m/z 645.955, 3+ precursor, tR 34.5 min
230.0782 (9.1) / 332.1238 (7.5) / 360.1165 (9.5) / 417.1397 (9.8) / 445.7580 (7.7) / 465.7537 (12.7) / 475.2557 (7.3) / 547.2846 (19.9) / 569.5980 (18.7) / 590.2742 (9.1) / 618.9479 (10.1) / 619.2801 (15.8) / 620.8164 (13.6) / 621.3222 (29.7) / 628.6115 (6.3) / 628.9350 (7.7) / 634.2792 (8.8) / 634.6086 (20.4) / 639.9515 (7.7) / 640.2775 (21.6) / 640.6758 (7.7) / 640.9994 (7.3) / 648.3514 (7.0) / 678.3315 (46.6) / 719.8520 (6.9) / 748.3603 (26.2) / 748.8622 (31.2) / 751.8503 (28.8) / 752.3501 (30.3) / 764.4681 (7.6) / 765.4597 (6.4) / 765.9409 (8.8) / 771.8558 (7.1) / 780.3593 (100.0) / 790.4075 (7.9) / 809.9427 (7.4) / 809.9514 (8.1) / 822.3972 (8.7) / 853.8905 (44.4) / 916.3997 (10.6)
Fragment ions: b(2) 230.0782, b(3)-NH3 360.1165, b(4)-NH3 417.1397, y(8)++ 465.7537, y(4) 475.2557, y(9)++ 547.2846, y(14)+++ 569.5980, y(5) 590.2742, y(10)++ 620.8164, parent-H2O+++ 639.9515, parent-NH3+++ 640.2775, y(11)++ 678.3315, y(12)-CH4SO++ 719.8520, y(13)-CH4SO++ 748.3603, y(13)-CH4SO++ 13C 748.8622, y(12)++ 751.8503, y(12)++ 13C 752.3501, y(13)-NH3++ 771.8558, y(13)++ 780.3593, y(14)++ 853.8905
Peptide: DNFGM(ox)DFYALRDEAQK - 0.99
PTMs: oxidation on M5 | Molecular formula: C84H122N22O29S | Cleavages seen: 9 of 15

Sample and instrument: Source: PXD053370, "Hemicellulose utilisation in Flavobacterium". The material is from Flavobacterium sp. F52. Sample conditions: strain: DSM2064 (UW101); material: whole cells; medium: minimal A medium with xyloglucan. Digestion of the proteins employed trypsin. Instrument = Orbitrap Fusion.